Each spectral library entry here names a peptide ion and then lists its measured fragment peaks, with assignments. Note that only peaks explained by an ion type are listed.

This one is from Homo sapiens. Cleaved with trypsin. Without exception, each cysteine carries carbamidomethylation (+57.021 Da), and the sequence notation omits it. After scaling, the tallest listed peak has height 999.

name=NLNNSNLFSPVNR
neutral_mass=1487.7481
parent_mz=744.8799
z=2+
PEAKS
1) 439.196 ... 191 <b4-NH3+>
2) 462.230 ... 217 <internal-SNLF>
3) 485.278 ... 999 <y4+>
4) 572.314 ... 945 <y5+>
5) 640.263 ... 217 <b6-NH3+>
6) 719.382 ... 740 <y6+>
7) 832.465 ... 380 <y7+>
8) 946.508 ... 524 <y8+>
9) 1147.582 ... 313 <y10+>
10) 1261.624 ... 358 <y11+>
Est. probability: 99%